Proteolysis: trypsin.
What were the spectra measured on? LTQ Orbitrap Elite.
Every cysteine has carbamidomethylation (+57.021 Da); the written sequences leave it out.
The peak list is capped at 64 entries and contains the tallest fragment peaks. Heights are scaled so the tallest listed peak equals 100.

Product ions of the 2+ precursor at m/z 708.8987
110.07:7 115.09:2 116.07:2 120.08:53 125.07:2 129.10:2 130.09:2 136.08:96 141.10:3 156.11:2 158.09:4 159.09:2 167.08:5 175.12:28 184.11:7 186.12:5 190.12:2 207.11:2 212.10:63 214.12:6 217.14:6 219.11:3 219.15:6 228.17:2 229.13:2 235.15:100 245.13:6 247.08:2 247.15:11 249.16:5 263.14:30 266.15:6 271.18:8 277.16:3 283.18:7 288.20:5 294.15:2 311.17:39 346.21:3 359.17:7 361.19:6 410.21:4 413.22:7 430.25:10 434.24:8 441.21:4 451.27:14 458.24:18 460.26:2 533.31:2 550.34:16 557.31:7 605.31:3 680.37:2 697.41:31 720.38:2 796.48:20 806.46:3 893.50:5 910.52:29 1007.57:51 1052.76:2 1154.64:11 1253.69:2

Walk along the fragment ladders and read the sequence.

Precursor m/z = 708.8987, charge = 2+, neutral mass = 1415.783 Da.

y series, reading in from the C-terminus, initial value water plus a proton (19.018):
y1 175.12: +156.10 = R
y2 288.20: +113.08 = L/I
y3 451.27: +163.07 = Y
y4 550.34: +99.07 = V
y5 697.41: +147.07 = F
y6 796.48: +99.07 = V
y7 910.52: +114.04 = N
y8 1007.57: +97.05 = P
y9 1154.64: +147.07 = F
From the last y ion to the intact peptide (MH+): 262.15 = a gap, perhaps V + Y

b ladder, starting at 1.007 for a proton, read from the N-terminus:
b2 263.14: +262.13 = a gap, perhaps V + Y
b3 410.21: +147.07 = F
b? 720.38: +310.17 = a stretch that the mass alone does not identify

Together the steps give [gap 262.13]FPNVFVYLR, with each open stretch written as its mass. Leu and Ile weigh the same, so both are written L.

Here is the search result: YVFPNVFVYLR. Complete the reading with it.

The gap of 262.13 is YV, calculated 262.132.
Its calculated mass is 1415.760 Da, and the precursor gives 1415.783.

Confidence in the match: near certain, 99%
Annotated peaks:
175.12  y1
288.20  y2
451.27  y3
550.34  y4
697.41  y5
796.48  y6
910.52  y7
1007.57  y8
1154.64  y9
263.14  b2
410.21  b3
720.38  b6
158.09  y1-NH3
271.18  y2-NH3
434.24  y3-NH3
533.31  y4-NH3
245.13  b2-H2O
235.15  a2
184.11  internal-PN-CO
186.12  internal-NV-CO
212.10  internal-PN
214.12  internal-NV
219.15  internal-VF-CO
247.15  internal-VF
249.16  internal-YL-CO
277.16  internal-YL
311.17  internal-PNV
346.21  internal-VFV
359.17  internal-FPN
361.19  internal-NVF
458.24  internal-VFPN
460.26  internal-NVFV
557.31  internal-PNVFV
120.08  imm F
136.08  imm Y